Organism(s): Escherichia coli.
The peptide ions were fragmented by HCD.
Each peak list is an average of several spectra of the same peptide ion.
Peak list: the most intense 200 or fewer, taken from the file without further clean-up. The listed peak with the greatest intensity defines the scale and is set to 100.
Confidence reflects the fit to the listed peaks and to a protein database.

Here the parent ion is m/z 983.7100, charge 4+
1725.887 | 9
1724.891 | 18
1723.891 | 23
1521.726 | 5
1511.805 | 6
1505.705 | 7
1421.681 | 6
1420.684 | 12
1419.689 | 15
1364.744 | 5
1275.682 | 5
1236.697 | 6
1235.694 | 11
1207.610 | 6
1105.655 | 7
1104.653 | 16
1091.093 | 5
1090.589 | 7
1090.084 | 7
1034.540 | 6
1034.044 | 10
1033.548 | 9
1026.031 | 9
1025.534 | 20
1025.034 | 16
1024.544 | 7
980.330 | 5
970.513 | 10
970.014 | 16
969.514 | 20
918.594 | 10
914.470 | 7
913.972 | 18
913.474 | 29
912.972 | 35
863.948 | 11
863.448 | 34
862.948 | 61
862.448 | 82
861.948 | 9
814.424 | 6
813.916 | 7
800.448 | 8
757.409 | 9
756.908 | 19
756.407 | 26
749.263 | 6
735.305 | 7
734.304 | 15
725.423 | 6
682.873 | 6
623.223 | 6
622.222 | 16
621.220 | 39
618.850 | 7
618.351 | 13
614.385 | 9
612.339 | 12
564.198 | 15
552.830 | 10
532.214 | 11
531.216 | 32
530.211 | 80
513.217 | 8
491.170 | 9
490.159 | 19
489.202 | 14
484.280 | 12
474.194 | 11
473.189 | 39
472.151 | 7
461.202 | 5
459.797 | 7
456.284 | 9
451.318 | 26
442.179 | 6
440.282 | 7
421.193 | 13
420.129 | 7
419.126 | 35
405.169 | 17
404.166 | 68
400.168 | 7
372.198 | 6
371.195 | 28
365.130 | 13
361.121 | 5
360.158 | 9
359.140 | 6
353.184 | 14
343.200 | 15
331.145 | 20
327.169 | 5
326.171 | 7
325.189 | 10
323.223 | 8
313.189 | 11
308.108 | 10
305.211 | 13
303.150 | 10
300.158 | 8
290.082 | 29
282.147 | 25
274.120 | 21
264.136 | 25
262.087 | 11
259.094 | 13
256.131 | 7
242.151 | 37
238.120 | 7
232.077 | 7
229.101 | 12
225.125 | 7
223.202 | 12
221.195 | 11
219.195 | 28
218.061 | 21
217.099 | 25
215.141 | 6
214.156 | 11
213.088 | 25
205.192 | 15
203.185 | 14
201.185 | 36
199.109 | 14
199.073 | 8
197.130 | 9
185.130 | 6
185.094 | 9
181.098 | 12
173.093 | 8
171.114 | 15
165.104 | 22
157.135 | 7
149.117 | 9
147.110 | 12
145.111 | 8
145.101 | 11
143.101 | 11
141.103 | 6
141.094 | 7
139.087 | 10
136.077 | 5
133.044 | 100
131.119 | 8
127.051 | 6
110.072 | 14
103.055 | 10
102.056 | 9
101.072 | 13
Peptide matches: {"[iTRAQ8plex]-C[Pyro-carbamidomethyl]IFC[Carbamidomethyl]GLC[Carbamidomethyl]EEAC[Carbamidomethyl]PTTAIQLTPDFEMGEYK[iTRAQ8plex]": "60%"}
Assignments: 451.318: y1, 614.385: y2, 800.448: y4, 1207.610: y7, 1419.689: y9, 725.423: y3-H2O, 101.072: imm(Q), 102.056: imm(E), 133.044: imm(C(cam)), 136.077: imm(Y), 305.211: whole tag, 1420.684: y9 isotope, 1421.681: y9 2nd isotope